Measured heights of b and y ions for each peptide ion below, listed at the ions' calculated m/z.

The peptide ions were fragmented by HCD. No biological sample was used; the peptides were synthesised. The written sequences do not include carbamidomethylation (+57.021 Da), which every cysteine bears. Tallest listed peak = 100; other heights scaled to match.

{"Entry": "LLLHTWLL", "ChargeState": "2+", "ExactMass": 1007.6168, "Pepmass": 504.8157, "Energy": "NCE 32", "peaks": [[132.102,100,"y1"],[227.175,24,"b2"],[245.186,32,"y2"],[382.726,12,"b6++"],[477.318,19,"b4"],[578.366,41,"b5"],[669.372,5,"y5"],[764.445,98,"b6"],[782.456,13,"y6"],[877.529,30,"b7"],[895.540,5,"y7"]]}

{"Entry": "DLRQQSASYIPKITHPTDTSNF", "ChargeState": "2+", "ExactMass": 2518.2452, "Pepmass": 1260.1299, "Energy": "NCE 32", "peaks": [[280.129,4,"y2"],[385.219,8,"b3"],[513.278,4,"b4"],[641.337,5,"b5"],[781.336,85,"y7"],[799.406,8,"b7"],[869.965,26,"b15++"],[886.438,3,"b8"],[918.395,19,"y8"],[969.016,15,"b17++"],[1019.443,22,"y9"],[1026.529,46,"b18++"],[1049.501,15,"b9"],[1068.024,6,"y19++"],[1077.053,8,"b19++"],[1120.569,7,"b20++"],[1132.527,10,"y10"],[1162.585,80,"b10"],[1177.590,19,"b21++"],[1202.616,37,"y21++"],[1259.638,20,"b11"],[1260.622,100,"y11"],[1357.675,30,"y12"],[1387.733,8,"b12"],[1500.817,7,"b13"]]}

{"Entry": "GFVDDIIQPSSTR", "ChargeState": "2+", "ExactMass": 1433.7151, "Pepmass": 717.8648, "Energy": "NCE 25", "peaks": [[175.119,1,"y1"],[205.097,19,"b2"],[276.167,1,"y2"],[304.166,10,"b3"],[363.199,3,"y3"],[419.193,6,"b4"],[450.231,3,"y4"],[534.219,11,"b5"],[547.283,100,"y5"],[615.820,4,"y11++"],[647.304,30,"b6"],[675.342,58,"y6"],[760.388,15,"b7"],[788.426,73,"y7"],[888.446,10,"b8"],[901.510,14,"y8"],[1016.537,14,"y9"],[1131.564,35,"y10"],[1230.632,5,"y11"]]}

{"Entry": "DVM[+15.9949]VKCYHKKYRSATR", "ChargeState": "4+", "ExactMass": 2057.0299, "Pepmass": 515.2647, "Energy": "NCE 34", "peaks": [[175.119,5,"y1"],[215.103,26,"b2"],[362.138,16,"b3"],[377.204,2,"y6++"],[382.888,7,"y9+++"],[434.236,2,"y4"],[441.251,19,"y7++"],[490.586,21,"y11+++"],[505.299,42,"y8++"],[533.284,53,"y12+++"],[566.307,58,"y13+++"],[573.828,14,"y9++"],[615.319,100,"y14+++"],[655.360,12,"y10++"],[735.375,23,"y11++"],[799.423,9,"y12++"]]}

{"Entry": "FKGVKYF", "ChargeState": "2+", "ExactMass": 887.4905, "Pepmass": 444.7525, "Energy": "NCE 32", "peaks": [[166.086,93,"y1"],[276.171,38,"b2"],[329.150,52,"y2"],[333.192,8,"b3"],[362.213,17,"b6++"],[371.218,74,"y6++"],[432.261,20,"b4"],[457.245,83,"y3"],[556.313,6,"y4"],[560.355,15,"b5"],[613.334,100,"y5"],[723.419,13,"b6"],[741.429,61,"y6"]]}

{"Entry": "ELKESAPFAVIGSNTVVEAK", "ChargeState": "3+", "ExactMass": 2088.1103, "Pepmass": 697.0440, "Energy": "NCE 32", "peaks": [[147.113,14,"y1"],[218.150,11,"y2"],[347.193,13,"y3"],[371.229,3,"b3"],[378.200,17,"b7++"],[446.261,19,"y4"],[451.735,8,"b8++"],[487.253,19,"b9++"],[500.271,7,"b4"],[509.282,5,"y10++"],[536.787,4,"b10++"],[545.329,8,"y5"],[587.304,3,"b5"],[646.377,10,"y6"],[658.341,16,"b6"],[665.356,3,"b13++"],[760.420,10,"y7"],[847.452,26,"y8"],[902.462,16,"b8"],[904.473,100,"y9"],[973.499,41,"b9"],[1017.557,40,"y10"],[1072.567,20,"b10"],[1116.626,4,"y11"]]}

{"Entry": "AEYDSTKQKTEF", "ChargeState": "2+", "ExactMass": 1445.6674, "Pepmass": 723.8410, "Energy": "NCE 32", "peaks": [[166.086,12,"y1"],[201.087,100,"b2"],[295.129,5,"y2"],[364.150,9,"b3"],[390.716,2,"y6++"],[396.177,7,"y3"],[479.177,13,"b4"],[484.756,16,"y8++"],[524.271,26,"y4"],[542.269,20,"y9++"],[566.209,6,"b5"],[576.780,16,"b10++"],[623.801,61,"y10++"],[641.302,23,"b11++"],[652.330,16,"y5"],[780.425,23,"y6"],[795.352,5,"b7"],[881.473,18,"y7"],[923.411,20,"b8"],[968.505,33,"y8"],[1051.505,16,"b9"],[1083.532,36,"y9"],[1152.553,9,"b10"],[1246.595,31,"y10"],[1375.638,2,"y11"]]}

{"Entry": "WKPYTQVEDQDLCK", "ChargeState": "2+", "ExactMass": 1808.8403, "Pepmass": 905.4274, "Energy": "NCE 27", "peaks": [[147.113,3,"y1"],[307.143,12,"y2"],[315.182,40,"b2"],[420.228,8,"y3"],[535.254,3,"y4"],[575.298,1,"b4"],[663.313,12,"y5"],[676.345,2,"b5"],[699.814,1,"y11++"],[748.340,69,"y12++"],[778.340,8,"y6"],[804.404,2,"b6"],[812.388,13,"y13++"],[903.472,2,"b7"],[907.383,13,"y7"],[1006.451,11,"y8"],[1032.515,1,"b8"],[1134.510,6,"y9"],[1147.542,3,"b9"],[1235.557,15,"y10"],[1390.627,3,"b11"],[1398.621,4,"y11"],[1495.673,100,"y12"],[1503.711,2,"b12"]]}

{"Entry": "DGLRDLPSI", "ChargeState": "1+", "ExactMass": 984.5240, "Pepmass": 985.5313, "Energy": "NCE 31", "peaks": [[286.140,4,"b3"],[316.187,12,"y3"],[442.241,10,"b4"],[557.268,19,"b5"],[670.352,11,"b6"],[854.437,4,"b8"],[870.504,100,"y8"]]}

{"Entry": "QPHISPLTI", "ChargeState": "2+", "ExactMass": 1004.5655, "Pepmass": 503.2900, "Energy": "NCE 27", "peaks": [[132.102,58,"y1"],[233.150,100,"y2"],[330.677,14,"b6++"],[363.178,3,"b3"],[387.219,4,"b7++"],[437.743,10,"b8++"],[443.286,6,"y4"],[476.262,6,"b4"],[563.294,17,"b5"],[660.346,4,"b6"],[773.430,61,"b7"],[874.478,29,"b8"]]}

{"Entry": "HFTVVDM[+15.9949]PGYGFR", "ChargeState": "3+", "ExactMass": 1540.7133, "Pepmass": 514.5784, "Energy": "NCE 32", "peaks": [[175.119,11,"y1"],[285.135,36,"b2"],[292.663,2,"b5++"],[322.187,2,"y2"],[348.677,33,"y6++"],[350.177,3,"b6++"],[379.209,21,"y3"],[386.182,11,"b3"],[422.195,2,"y7++"],[423.694,3,"b7++"],[485.251,29,"b4"],[542.272,23,"y4"],[582.263,2,"b10++"],[584.319,16,"b5"],[599.294,34,"y5"],[696.346,100,"y6"],[699.346,47,"b6"],[846.381,8,"b7"],[958.409,1,"y8"]]}

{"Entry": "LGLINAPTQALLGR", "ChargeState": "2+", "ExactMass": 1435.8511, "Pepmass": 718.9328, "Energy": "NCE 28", "peaks": [[171.113,2,"b2"],[175.119,1,"y1"],[232.140,9,"y2"],[284.197,39,"b3"],[345.224,5,"y3"],[397.281,8,"b4"],[428.256,6,"y8++"],[458.309,3,"y4"],[463.775,2,"y9++"],[511.324,5,"b5"],[520.796,1,"y10++"],[529.346,4,"y5"],[577.338,7,"y11++"],[582.361,13,"b6"],[633.880,1,"y12++"],[657.404,2,"y6"],[758.452,3,"y7"],[855.505,100,"y8"],[926.542,29,"y9"],[1040.585,67,"y10"],[1092.641,2,"b11"],[1153.669,10,"y11"]]}

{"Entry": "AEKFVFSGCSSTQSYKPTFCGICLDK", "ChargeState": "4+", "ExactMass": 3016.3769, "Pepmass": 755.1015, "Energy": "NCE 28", "peaks": [[147.113,24,"y1"],[201.087,15,"b2"],[262.140,12,"y2"],[329.182,6,"b3"],[375.224,14,"y3"],[405.213,6,"b7++"],[433.199,13,"y7++"],[476.250,21,"b4"],[535.254,33,"y4"],[575.319,37,"b5"],[605.783,14,"y10++"],[648.339,9,"y5"],[669.831,21,"y11++"],[705.360,35,"y6"],[718.338,11,"b19+++"],[722.387,35,"b6"],[751.363,12,"y12++"],[794.879,51,"y13++"],[809.419,9,"b7"],[858.908,37,"y14++"],[865.391,28,"y7"],[909.432,40,"y15++"],[952.948,30,"y16++"],[996.464,37,"y17++"],[1003.470,9,"b18++"],[1076.479,8,"y18++"],[1077.004,7,"b19++"],[1104.990,7,"y19++"],[1113.507,15,"y9"],[1148.506,9,"y20++"],[1210.559,100,"y10"]]}

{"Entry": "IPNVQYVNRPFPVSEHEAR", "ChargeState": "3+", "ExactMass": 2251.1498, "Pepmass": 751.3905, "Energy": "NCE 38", "peaks": [[175.119,63,"y1"],[211.144,20,"b2"],[246.156,83,"y2"],[325.187,12,"b3"],[512.258,47,"y4"],[719.863,13,"y12++"],[728.332,27,"y6"],[769.397,46,"y13++"],[814.446,10,"b7"],[827.401,14,"y7"],[850.929,71,"y14++"],[914.958,84,"y15++"],[924.453,34,"y8"],[964.492,68,"y16++"],[1021.514,100,"y17++"],[1070.040,31,"y18++"],[1071.522,10,"y9"],[1168.575,70,"y10"]]}